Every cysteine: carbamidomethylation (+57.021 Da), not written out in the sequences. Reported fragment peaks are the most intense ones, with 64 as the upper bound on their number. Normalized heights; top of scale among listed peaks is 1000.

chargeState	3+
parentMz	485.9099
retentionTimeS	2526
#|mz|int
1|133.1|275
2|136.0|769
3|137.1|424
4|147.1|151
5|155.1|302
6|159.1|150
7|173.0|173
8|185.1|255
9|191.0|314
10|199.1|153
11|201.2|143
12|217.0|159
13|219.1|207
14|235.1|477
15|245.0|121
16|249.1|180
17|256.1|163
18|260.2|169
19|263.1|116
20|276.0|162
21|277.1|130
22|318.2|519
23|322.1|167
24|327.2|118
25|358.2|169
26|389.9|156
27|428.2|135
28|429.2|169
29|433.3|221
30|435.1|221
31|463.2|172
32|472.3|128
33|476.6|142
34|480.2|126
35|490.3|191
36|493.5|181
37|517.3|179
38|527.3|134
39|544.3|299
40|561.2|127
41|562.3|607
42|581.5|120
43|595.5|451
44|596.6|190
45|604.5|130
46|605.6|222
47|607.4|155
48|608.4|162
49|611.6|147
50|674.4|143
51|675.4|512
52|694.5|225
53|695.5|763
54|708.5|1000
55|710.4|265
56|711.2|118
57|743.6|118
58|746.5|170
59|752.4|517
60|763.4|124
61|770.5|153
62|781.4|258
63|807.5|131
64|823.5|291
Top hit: TDK[Label:13C(6)15N(2)]LDEALEDYK[Label:13C(6)15N(2)] (very strong)
PTMs: a heavy SILAC label on K3 and a heavy SILAC label on K12; Elemental formula: C50[13C]12H98N10[15N]4O25; Precursor mass error: -2.3 ppm; Intensity explained: 30%; Bonds covered: 7 of 11; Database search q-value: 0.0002; Precursor neutral mass: 1454.708 Da; Residues the ladder does not order: T1-D2, K3-E6
Annotation:
y1 155.1
y2 318.2
y3 433.3
y4 562.3
y5 675.4
y6 746.5
b2 217.0
b6 710.4
b7 781.4
y4-H2O 544.3
b2-H2O 199.1
b7-H2O 763.4
prec-H2O+++ 480.2
immonium Y 136.0
b6 M+1 711.2

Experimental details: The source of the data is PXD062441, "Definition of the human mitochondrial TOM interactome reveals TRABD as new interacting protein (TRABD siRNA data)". Biological source: Homo sapiens. Recorded for this sample: strain: HEK293 Flp-In T-REx; material: whole cell lysate; medium: SILAC DMEM high glucose with 10% dialyzed FBS; time: 72 h after siRNA transfection; silac mix: TRABD siRNA versus non-targeting siRNA. Digested with trypsin. Mass spectrometer: Orbitrap Ascend. Fragmentation method: HCD. Fragment masses are of low resolution, good to about 0.5 m/z.